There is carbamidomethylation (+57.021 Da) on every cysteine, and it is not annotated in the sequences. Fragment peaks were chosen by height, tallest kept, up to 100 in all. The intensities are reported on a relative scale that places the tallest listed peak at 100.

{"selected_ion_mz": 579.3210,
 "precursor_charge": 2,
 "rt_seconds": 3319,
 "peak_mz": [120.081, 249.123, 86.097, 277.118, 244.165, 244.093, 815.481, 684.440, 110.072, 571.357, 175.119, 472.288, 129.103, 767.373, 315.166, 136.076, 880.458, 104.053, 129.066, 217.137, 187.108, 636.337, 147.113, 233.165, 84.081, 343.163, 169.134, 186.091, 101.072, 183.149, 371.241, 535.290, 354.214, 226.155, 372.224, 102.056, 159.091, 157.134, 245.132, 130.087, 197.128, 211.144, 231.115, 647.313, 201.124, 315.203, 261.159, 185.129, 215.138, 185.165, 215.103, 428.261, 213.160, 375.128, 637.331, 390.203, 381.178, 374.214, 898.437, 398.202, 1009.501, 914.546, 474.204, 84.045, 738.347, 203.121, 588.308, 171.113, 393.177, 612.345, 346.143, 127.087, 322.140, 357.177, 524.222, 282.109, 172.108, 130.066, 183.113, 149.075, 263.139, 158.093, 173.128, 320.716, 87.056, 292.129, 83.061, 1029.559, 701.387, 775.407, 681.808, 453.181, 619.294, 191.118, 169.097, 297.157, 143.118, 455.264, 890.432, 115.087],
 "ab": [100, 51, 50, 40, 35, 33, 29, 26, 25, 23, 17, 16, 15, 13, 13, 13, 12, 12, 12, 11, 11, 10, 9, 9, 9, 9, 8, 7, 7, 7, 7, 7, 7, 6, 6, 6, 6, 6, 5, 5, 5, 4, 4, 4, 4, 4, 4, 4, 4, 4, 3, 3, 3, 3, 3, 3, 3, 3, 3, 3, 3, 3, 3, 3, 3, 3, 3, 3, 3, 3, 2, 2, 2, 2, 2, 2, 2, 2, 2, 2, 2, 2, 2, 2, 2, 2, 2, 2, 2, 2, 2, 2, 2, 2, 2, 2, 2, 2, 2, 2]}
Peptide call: GADVMLVTPVR (99%)
Chemical formula: C50H88N14O15S
Calculated mass: 1156.6274 Da
Precursor mass error: +0.0 ppm
Share of listed intensity explained: 32%
Bonds covered: 8 of 10
Species: Myxococcus xanthus
Precursor neutral mass: 1156.627 Da
Order taken from the database: G1-A2, P9-V10
Ion assignments: {"86.10": "imm(L/I)", "101.07": "a2", "104.05": "imm(M)", "129.07": "b2", "158.09": "y1-NH3", "175.12": "y1", "244.09": "b3", "315.17": "a4", "343.16": "b4", "346.14": "int. DVM", "354.21": "y3-NH3", "371.24": "y3", "455.26": "y4-NH3", "472.29": "y4", "474.20": "b5", "571.36": "y5", "684.44": "y6", "815.48": "y7", "914.55": "y8"}
Probably co-isolated: FEIMTYGAPK, charge 2, m/z 578.79; its peaks: y1 147.11, y2 244.17, b2 277.12, y3 315.20, y4 372.22, b3 390.20, y5 535.29, y6 636.34, y7 767.37, y8 880.46, y9 1009.50

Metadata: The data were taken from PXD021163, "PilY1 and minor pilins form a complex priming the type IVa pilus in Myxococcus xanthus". Material from Myxococcus xanthus DK 1622 was analysed. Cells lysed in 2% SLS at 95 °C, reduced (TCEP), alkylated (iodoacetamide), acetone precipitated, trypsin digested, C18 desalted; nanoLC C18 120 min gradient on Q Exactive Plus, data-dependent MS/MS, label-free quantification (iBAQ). Recorded for this sample: strain: DK1622 derivative. The digestion used trypsin.